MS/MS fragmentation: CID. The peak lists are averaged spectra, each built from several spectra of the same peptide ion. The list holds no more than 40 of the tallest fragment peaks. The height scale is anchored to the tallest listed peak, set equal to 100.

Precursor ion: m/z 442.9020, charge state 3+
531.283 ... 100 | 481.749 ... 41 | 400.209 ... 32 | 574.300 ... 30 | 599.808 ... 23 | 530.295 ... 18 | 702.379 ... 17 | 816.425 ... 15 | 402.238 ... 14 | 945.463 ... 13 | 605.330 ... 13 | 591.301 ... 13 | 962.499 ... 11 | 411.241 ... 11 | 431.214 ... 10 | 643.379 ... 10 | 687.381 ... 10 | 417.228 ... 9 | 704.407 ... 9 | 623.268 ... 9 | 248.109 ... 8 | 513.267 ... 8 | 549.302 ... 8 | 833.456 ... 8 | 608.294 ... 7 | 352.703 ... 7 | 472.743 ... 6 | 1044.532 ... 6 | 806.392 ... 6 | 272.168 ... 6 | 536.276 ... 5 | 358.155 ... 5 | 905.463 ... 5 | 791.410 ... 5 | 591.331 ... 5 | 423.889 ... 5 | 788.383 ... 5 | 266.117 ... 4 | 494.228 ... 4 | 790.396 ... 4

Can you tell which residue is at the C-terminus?
R = arginine.

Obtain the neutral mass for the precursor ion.
1325.684 Da, which is the difference m/z − 1.00728 multiplied by 3.

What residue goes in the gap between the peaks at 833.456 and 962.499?
The gap equals 129.043 and corresponds to glutamate (E), which has a residue mass of 129.043.

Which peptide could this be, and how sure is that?
#1 GAHVEELYRPR (99%)

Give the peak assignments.
b(3)-H2O 248.109, b(3) 266.117, y(2) 272.168, y(5)++ 352.703, int VEE 358.155, y(9)+++ 400.209, y(3)-NH3 411.241, y(6)++ 417.228, y(10)+++ 423.889, y(7)-H2O++ 472.743, y(7)++ 481.749, b(5) 494.228, int LYRP 530.295, y(8)++ 531.283, y(4)-NH3 574.300, y(9)-NH3++ 591.301, y(4) 591.331, y(9)++ 599.808, b(6) 623.268, y(5)-NH3 687.381, y(5) 704.407, y(6)-NH3 816.425, y(6) 833.456, y(7)-NH3 945.463, y(7) 962.499, y(8)-NH3 1044.532